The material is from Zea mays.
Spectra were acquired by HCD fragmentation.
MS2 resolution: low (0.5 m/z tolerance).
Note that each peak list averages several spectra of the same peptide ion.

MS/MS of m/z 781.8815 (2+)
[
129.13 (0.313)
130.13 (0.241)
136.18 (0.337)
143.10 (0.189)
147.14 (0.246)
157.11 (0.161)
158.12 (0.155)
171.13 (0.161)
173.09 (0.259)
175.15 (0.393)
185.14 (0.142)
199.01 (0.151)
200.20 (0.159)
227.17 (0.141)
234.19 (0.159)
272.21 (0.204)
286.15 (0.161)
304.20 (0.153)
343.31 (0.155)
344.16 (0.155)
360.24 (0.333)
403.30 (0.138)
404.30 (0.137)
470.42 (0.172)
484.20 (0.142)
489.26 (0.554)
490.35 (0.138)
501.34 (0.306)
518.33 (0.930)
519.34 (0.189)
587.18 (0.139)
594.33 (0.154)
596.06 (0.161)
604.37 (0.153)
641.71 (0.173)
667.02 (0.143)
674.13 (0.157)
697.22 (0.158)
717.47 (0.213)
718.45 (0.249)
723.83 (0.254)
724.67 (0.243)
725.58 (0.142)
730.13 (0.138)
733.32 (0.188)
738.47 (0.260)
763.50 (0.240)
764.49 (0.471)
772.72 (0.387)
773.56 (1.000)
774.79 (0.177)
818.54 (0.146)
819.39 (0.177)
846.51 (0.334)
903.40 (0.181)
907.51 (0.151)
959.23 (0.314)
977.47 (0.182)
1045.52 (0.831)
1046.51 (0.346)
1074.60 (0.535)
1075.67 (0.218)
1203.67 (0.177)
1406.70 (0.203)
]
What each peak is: y1+ 175.15; y3+ 360.24; y4+ 489.26; y5+ 604.37; y8+ 903.40; y10+ 1045.52; y13+ 1406.70; b2+ 304.20; b3+ 403.30; b4+ 518.33; b10+ 1074.60; b11+ 1203.67; y1-H2O+ 157.11; y3-NH3+ 343.31; b2-H2O+ 286.15; b4-NH3+ 501.34; a1+ 129.13; b7+ or y6+ 717.47; y7+ or b8+ 846.51; prec-H2O++ 772.72; b4+ isotope 519.34; y10+ isotope 1046.51; b10+ isotope 1075.67
Top candidate: RFVDAAGELDEQGR (0.99)
Calculated monoisotopic mass: 1561.7485 Da
Matched intensity: 46%
Backbone bonds with an ion: 9 of 13
Order not fixed by the main ion series: G7-L9, Q12-G13